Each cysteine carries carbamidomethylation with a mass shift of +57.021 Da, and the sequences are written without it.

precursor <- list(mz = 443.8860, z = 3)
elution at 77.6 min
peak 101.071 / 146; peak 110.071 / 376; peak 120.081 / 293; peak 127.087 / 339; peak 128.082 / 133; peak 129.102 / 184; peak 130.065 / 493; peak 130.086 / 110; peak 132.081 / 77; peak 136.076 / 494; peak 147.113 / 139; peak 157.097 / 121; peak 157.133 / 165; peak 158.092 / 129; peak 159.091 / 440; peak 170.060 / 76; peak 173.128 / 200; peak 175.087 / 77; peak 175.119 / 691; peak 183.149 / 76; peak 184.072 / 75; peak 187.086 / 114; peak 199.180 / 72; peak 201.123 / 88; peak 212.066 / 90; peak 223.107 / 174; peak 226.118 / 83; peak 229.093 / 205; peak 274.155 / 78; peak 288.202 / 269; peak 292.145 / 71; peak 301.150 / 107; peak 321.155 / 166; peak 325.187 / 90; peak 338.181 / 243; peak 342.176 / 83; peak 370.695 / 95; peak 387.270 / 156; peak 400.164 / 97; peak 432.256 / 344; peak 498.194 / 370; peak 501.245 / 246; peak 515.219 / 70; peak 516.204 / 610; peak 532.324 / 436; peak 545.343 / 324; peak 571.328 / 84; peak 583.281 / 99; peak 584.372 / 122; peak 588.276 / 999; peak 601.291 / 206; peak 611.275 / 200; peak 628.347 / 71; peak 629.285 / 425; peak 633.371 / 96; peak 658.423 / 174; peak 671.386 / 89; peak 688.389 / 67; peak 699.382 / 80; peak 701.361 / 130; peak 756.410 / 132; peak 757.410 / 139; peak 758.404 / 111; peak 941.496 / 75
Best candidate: EDRDILSYYR (prob. 99%)
PTMs: none; Chemical formula: C58H88N16O20; Mass error: +0.1 ppm; Share of listed intensity explained: 39%; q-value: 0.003; From protein: Inositol 1,4,5-trisphosphate-gated calcium channel ITPR1 (Itpr1, P11881); Position in protein: 725-734; Taxon: Mus musculus; Precursor neutral mass: 1328.636 Da
Fragment annotation:
- y1 +R, 175.12
- y2 +Y, 338.18
- y3 +Y, 501.25
- y4 +S, 588.28
- y5 +L, 701.36
- b4, 516.20
- b5 +I, 629.29
- y1-NH3, 158.09
- y2-NH3, 321.16
- y5-H2O^2, 342.18
- b4-H2O, 498.19
- b5-H2O, 611.28
- a5, 601.29
- imm. Y, 136.08

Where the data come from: Sample from Mus musculus. Sample details: genotype: wild type. enzyme=trypsin. Peptides were fragmented with HCD and the spectra were recorded on Q Exactive Plus.